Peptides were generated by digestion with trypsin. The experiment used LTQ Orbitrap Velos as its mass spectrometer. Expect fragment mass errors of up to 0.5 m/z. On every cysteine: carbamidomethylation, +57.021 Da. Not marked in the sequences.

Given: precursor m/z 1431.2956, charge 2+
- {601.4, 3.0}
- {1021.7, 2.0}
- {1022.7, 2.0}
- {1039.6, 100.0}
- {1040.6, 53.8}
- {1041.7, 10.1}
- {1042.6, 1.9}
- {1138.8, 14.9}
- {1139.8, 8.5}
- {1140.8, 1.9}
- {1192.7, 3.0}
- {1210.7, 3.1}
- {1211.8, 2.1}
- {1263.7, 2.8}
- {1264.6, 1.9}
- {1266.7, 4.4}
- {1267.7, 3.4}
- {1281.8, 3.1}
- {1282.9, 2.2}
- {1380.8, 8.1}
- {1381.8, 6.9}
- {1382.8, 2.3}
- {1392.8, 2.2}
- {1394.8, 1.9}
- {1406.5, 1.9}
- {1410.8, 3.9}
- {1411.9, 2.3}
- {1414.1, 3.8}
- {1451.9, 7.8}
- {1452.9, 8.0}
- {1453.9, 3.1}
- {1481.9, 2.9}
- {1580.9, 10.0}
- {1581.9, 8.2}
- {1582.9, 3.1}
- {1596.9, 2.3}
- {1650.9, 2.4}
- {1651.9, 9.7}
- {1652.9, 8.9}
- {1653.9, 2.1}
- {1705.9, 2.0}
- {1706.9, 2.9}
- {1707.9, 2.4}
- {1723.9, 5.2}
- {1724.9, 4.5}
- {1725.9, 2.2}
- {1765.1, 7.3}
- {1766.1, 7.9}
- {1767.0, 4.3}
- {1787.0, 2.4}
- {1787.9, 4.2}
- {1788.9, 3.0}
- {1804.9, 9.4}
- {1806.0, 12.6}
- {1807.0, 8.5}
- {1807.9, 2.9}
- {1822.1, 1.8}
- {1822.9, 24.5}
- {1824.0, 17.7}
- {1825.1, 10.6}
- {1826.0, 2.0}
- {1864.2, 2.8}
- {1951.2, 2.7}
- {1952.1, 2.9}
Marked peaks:
m/z 1039.6: y9
m/z 1040.6: y9 M+1
m/z 1822.9: b18
m/z 1824.0: b18 M+1
m/z 1138.8: y10
m/z 1806.0: b18-NH3
m/z 1580.9: y14
m/z 1651.9: y15
m/z 1804.9: b18-H2O
m/z 1652.9: y15 M+1
m/z 1807.0: b18-NH3 M+1
m/z 1139.8: y10 M+1
m/z 1581.9: y14 M+1
m/z 1380.8: y12
m/z 1452.9: y13 M+1
m/z 1766.1: y16 M+1
m/z 1451.9: y13
m/z 1765.1: y16
m/z 1381.8: y12 M+1
m/z 1723.9: b17
m/z 1724.9: b17 M+1
m/z 1266.7: y11
m/z 1410.8: b14
m/z 1267.7: y11 M+1
m/z 1210.7: b12
m/z 1281.8: b13
m/z 1192.7: b12-H2O
m/z 601.4: y5
m/z 1481.9: b15
m/z 1952.1: y18 M+1
m/z 1706.9: b17-NH3
m/z 1263.7: b13-H2O
m/z 1864.2: y17
m/z 1951.2: y18
m/z 1707.9: b17-NH3 M+1
m/z 1411.9: b14 M+1
m/z 1392.8: b14-H2O
m/z 1282.9: b13 M+1
m/z 1211.8: b12 M+1
m/z 1022.7: y9-NH3
m/z 1705.9: b17-H2O
Rank 1: AQILQQAGTSVLAQ(deam)ANQVPQNVLSLLR (0.85)
Precursor mass error: -0.1 ppm
Share of listed intensity explained: 84%
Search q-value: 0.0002
Measured neutral mass: 2860.577 Da
Residues whose order the peaks leave open: A1-T9, P19-V22, L23-R27